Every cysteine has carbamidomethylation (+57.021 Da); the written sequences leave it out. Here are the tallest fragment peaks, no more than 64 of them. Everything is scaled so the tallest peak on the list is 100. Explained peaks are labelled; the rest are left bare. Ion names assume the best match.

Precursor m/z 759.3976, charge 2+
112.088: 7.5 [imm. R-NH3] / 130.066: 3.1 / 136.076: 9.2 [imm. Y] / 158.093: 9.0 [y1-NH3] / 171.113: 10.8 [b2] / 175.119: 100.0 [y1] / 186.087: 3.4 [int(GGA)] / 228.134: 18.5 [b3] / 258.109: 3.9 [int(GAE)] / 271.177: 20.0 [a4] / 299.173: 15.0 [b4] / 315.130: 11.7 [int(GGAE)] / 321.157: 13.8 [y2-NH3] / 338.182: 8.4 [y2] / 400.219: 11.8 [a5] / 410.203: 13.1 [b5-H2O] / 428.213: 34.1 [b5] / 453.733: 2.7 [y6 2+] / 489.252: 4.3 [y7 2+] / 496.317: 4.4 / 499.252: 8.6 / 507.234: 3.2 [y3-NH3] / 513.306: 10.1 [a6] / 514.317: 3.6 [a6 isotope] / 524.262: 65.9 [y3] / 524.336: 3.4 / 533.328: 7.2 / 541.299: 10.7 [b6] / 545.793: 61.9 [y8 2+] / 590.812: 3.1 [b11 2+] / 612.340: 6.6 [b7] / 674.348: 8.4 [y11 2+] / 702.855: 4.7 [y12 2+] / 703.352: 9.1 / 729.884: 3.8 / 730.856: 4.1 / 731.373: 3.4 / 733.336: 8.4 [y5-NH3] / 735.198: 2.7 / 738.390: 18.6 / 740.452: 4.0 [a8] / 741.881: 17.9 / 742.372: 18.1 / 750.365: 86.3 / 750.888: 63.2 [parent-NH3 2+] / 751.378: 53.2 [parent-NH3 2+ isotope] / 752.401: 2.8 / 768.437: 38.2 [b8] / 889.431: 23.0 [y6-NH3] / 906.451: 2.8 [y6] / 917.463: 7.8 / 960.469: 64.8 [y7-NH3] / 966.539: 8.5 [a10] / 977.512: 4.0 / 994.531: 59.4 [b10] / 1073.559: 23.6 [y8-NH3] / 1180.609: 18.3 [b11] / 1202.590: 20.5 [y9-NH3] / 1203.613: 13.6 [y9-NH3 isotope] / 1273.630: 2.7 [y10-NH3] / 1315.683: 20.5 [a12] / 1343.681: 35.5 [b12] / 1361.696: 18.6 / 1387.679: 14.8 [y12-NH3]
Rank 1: LGGAEIARPEWYR (high, 99%)
Modifications: none; Molecular formula: C69H104N20O19; Cleavages seen: 11 of 12; Neutral mass: 1516.781 Da; Order taken from the database: P9-E10

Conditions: The analysed material came from Photorhabdus laumondii. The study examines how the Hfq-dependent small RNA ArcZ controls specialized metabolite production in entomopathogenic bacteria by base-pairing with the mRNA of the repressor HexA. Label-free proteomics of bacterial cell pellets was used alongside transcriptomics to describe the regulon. Enzyme: trypsin. MS/MS acquired on Q Exactive.